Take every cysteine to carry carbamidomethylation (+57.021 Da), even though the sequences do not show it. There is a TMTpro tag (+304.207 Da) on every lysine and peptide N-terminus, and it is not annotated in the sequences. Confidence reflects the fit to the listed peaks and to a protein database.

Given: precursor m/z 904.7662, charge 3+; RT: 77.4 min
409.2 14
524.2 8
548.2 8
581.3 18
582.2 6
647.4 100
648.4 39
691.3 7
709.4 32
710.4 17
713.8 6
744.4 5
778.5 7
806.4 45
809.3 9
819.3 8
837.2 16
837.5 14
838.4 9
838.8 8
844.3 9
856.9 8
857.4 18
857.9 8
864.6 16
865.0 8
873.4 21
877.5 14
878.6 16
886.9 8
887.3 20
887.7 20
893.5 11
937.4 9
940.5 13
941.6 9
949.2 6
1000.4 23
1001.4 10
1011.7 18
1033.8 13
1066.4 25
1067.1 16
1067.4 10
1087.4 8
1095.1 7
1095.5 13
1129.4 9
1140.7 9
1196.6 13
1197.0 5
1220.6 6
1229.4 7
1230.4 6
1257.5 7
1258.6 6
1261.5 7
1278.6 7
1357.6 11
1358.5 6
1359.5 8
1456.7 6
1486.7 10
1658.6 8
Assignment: GWVPPVAEEGEQEYQQGDSFR, secure, 99%
PTMs: only the fixed ones
Chemical formula: C114[13C]7H175N29[15N]2O40
Calculated monoisotopic mass: 2711.2788 Da
Matched intensity: 53%
Bonds covered: 14 of 20
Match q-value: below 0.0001
Protein: DNA-directed RNA polymerase subunit beta' (rpoC, A0A291QEE4)
Protein's organism: Streptomyces formicae
Observed mass: 2711.277 Da
Peak identities: b3 647.4, b3 13C 648.4, y6 709.4, b16 2+ 1066.4, y8 1000.4, y15 2+ 887.3, y5 581.3, b7 1011.7, y6 13C 710.4, y7 837.2, y3 409.2, y18 2+ 1033.8, b6 940.5, b17 2+ 1095.5, y8 13C 1001.4, y9 1129.4, b8 1140.7, b6 13C 941.6, y4 524.2, b2 548.2, b13 2+ 856.9, y7-H2O 819.3, y10 1257.5, y6-H2O 691.3, y10 13C 1258.6, y5 13C 582.2, b4 744.4

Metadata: Species sampled: Streptomyces formicae. Experimental condition: material: whole-cell biomass; medium: SFM agar; time: 5 days growth. The sample was digested using trypsin. Instrument: Orbitrap Eclipse (fragmentation by CID). Fragment m/z values are accurate only to about 0.5.